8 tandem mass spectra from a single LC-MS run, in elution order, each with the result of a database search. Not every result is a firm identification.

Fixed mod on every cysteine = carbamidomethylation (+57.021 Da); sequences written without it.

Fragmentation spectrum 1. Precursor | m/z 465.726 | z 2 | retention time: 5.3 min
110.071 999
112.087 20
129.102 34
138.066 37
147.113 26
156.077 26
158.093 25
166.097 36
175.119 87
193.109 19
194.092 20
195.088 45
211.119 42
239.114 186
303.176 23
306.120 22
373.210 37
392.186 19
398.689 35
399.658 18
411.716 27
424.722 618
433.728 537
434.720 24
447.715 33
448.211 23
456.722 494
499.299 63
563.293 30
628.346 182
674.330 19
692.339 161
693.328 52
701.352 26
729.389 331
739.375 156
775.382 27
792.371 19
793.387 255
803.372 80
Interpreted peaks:
- 110.071: imm. H
- 433.728: precursor-CH4SO^2
- 456.722: precursor-H2O^2
- 729.389: y6-CH4SO
- 793.387: y6
- 239.114: b2
- 692.339: y5
- 175.119: y1
- 499.299: y4-CH4SO
- 211.119: a2
- 563.293: y4
- 775.382: y6-H2O
- 158.093: y1-NH3
- 303.176: y2
- 112.087: imm. R-NH3
- 674.330: y5-H2O
Peptide call: HTEM[Oxidation]LQR
Certainty: high, 99%
Modifications: oxidation on M4
Explained intensity: 67%

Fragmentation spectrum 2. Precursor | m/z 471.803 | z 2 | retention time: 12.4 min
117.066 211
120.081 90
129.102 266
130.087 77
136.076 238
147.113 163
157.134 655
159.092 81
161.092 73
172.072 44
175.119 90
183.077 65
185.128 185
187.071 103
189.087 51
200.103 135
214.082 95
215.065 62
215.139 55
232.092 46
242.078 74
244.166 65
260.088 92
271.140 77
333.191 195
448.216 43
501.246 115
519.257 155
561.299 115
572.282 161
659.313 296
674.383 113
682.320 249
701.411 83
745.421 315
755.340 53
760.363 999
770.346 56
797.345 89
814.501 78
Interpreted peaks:
- 129.102: y1-H2O
- 147.113: y1
- 701.411: y6
- 814.501: y7
- 130.087: y1-NH3
Peptide call: KLQAILEK
Certainty: fairly high, 90%
Modifications: none
Explained intensity: 11%

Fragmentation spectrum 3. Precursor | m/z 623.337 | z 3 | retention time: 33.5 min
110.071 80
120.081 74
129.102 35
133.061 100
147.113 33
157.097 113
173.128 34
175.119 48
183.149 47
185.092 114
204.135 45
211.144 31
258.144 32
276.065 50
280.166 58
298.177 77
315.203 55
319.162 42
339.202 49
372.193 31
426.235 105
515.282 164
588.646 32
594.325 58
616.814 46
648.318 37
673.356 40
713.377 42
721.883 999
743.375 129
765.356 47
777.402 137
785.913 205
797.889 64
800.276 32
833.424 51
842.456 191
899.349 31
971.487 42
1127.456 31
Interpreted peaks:
- 721.883: y12^2
- 785.913: y13^2
- 842.456: y14^2
- 777.402: y13-NH3^2
- 185.092: b2
- 157.097: a2
- 426.235: b4
- 298.177: b3
- 280.166: b3-H2O
- 594.325: y15^3
- 339.202: int PLQ
- 175.119: y1
- 183.149: int PL-CO
- 616.814: y10^2
- 713.377: y12-NH3^2
- 673.356: y11^2
- 211.144: int PL
Peptide call: SPLQPLTEAETEQLRR
Certainty: fairly high, 90%
Modifications: none
Explained intensity: 65%
Probable co-eluting peptide: DCNCLHVVEPMPVDGK, charge 3, m/z 623.95; its peaks: y1 147.113, y2 204.135, b2 276.065, y3 319.162, y5 515.282, y7 743.375, b6 800.276, b7 899.349, y9 971.487, b9 1127.456

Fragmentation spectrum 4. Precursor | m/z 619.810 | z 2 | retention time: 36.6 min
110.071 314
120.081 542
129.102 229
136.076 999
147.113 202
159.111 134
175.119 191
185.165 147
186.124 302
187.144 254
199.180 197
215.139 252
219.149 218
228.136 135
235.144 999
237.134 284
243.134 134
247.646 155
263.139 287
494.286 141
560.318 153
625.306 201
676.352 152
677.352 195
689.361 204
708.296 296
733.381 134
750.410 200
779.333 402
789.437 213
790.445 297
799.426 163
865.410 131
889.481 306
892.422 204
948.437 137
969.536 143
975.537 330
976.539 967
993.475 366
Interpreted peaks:
- 199.180: a2
- 175.119: y1
- 865.410: y7
Peptide call: LLM[Oxidation]DLDISM[Oxidation]R
Certainty: low, 60%

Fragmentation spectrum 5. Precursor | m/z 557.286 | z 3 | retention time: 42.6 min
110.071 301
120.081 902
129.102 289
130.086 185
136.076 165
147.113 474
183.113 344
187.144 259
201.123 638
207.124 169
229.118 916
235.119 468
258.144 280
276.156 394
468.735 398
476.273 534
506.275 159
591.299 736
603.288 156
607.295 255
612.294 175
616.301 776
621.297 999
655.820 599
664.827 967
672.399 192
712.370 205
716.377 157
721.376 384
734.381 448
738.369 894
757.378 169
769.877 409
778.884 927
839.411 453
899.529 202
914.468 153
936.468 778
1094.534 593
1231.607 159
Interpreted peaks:
- 664.827: y12^2
- 778.884: y14^2
- 229.118: b2
- 120.081: imm. F
- 738.369: y6
- 936.468: y8
- 616.301: y11^2
- 591.299: y5
- 201.123: a2
- 655.820: y12-H2O^2
- 1094.534: y10
- 476.273: y4
- 147.113: y1
- 235.119: int PH
- 839.411: y7
- 734.381: b7
- 769.877: y14-H2O^2
- 468.735: y8^2
- 276.156: y2
- 721.376: y13^2
- 110.071: imm. H
- 129.102: y1-H2O
- 258.144: y2-H2O
- 607.295: y11-H2O^2
- 712.370: y13-H2O^2
- 130.086: y1-NH3
- 207.124: int PH-CO
- 1231.607: y11
- 716.377: b7-H2O
- 914.468: b9-H2O
Peptide call: LDLPHGTPTFDSIEK
Certainty: high, 99%
Modifications: none
Explained intensity: 84%

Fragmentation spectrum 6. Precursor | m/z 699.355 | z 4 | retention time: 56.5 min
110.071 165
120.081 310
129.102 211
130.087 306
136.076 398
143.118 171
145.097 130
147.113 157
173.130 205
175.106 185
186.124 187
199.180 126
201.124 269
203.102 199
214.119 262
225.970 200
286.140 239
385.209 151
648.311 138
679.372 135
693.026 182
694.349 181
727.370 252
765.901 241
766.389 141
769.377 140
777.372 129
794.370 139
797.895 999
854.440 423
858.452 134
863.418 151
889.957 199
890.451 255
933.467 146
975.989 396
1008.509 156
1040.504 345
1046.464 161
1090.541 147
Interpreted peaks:
- 797.895: y14^2
- 854.440: y15^2
- 975.989: y18^2
- 1040.504: y19^2
- 130.087: y1-NH3
- 201.124: int TV
- 214.119: int VN
- 890.451: y16^2 iso1
- 765.901: y14-CH4SO^2
- 286.140: b3-H2O
- 129.102: y1-H2O
- 173.130: int TV-CO
- 203.102: b2
- 889.957: y16^2
- 186.124: int VN-CO
- 175.106: a2
- 110.071: imm. H
- 1046.464: y8
- 147.113: y1
- 1008.509: y19-CH4SO^2
- 385.209: b4-H2O
- 769.377: y13^2
Peptide call: TTTVVNVEGDALGAGILHHINQM[Oxidation]EMK
Certainty: medium, 65%
Lower-ranked matches: TTTVVNVEGDALGAGILHHINQMEM[Oxidation]K, very low, 20%
The doubt is over which residue is modified.

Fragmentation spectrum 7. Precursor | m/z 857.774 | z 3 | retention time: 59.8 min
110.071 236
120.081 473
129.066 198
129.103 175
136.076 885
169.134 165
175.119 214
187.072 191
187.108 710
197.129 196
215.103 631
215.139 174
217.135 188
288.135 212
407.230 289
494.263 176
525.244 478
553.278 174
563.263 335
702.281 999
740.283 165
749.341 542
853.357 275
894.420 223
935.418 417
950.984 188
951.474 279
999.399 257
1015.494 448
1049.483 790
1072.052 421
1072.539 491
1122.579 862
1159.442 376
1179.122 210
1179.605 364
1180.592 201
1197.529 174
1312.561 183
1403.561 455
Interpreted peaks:
- 136.076: imm. Y
- 1122.579: y20^2
- 187.108: a2
- 215.103: b2
- 1015.494: y18^2
- 1072.052: y19^2
- 407.230: y3
- 110.071: imm. H
- 1179.122: y21^2
- 950.984: y17^2
- 494.263: y4
- 129.103: y1-H2O
Peptide call: DVITLENAYHGHVSSLIDISPYK
Certainty: fairly high, 90%
Modifications: none
Explained intensity: 36%

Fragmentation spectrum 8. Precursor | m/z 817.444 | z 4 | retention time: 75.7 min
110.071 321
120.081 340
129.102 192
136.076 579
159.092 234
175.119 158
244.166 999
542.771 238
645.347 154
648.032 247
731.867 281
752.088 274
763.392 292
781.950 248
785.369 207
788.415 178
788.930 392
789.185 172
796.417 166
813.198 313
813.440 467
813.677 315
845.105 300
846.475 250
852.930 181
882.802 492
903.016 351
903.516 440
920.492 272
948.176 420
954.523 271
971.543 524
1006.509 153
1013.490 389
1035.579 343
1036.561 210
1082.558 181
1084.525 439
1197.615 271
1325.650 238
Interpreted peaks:
- 244.166: y2
- 136.076: imm. Y
- 971.543: y16^2
- 882.802: b23^3
- 903.516: y15^2 iso1
- 1084.525: b10
- 1013.490: b9
- 903.016: y15^2
- 1035.579: y17^2
- 120.081: imm. F
- 110.071: imm. H
- 845.105: b22^3
- 731.867: b13^2
- 752.088: y19^3
- 920.492: b24^3
- 1197.615: b11
- 846.475: y14^2
- 781.950: y13^2
- 648.032: y16^3
- 542.771: b10^2
- 785.369: b7
- 129.102: y1-H2O
- 852.930: b15^2
- 788.415: b14^2
Peptide call: DTLRPSDLDALQHIEIRPTDVFLITYPK
Certainty: fairly high, 90%
Modifications: none
Explained intensity: 67%

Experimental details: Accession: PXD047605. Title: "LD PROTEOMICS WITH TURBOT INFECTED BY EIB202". The sample under study is from Scophthalmus maximus. Conditions of this sample: material: liver lipid droplets; time: 48 hours post-injection; treatment: PBS injection (control). Proteins were proteolysed with trypsin. The measurements used Q Exactive HF as the mass spectrometer and HCD for fragmentation.